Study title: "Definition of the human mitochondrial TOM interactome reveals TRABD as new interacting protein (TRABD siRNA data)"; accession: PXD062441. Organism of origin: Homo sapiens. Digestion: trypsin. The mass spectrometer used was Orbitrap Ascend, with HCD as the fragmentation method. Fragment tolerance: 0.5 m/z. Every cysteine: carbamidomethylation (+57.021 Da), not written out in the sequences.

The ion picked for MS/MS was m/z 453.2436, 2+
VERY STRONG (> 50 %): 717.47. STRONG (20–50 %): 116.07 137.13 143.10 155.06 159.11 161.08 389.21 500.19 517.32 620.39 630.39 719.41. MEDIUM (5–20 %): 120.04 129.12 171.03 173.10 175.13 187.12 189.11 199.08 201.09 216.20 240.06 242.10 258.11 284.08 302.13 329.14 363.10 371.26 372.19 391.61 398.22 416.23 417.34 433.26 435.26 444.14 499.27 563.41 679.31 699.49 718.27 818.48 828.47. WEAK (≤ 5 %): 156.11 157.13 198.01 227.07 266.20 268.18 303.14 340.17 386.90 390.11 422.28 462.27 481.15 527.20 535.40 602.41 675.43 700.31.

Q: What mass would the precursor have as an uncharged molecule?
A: First m/z − 1.00728, then × 2: 904.473 Da.

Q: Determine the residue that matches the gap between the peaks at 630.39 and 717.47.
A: Between the peaks lies a gap of 87.08, matching serine (S), for which the residue mass is 87.03.

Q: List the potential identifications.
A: STSIQSFK[+8.0142], probability 99%

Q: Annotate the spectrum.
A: 155.06 -> y1+ | 302.13 -> y2+ | 630.39 -> y5+ | 717.47 -> y6+ | 818.48 -> y7+ | 189.11 -> b2+ | 137.13 -> y1-H2O+ | 699.49 -> y6-H2O+ | 171.03 -> b2-H2O+ | 258.11 -> b3-H2O+ | 161.08 -> a2+ | 371.26 -> b4-H2O+ or y3-H2O+ | 389.21 -> y3+ or b4+ | 499.27 -> b5-H2O+ or y4-H2O+ | 500.19 -> b5-NH3+ or y4-NH3+ | 517.32 -> y4+ or b5+ | 444.14 -> precursor-H2O++ | 120.04 -> immonium F

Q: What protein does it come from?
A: Plastin-3 (PLS3, P13797), residues 538 to 545.

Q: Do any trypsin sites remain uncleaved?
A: Missed cleavages: none.

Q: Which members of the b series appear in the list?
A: b2.

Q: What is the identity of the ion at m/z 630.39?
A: The ion observed at m/z 630.39 is y5+. It represents the last 5 residues (IQSFK), charge 1+.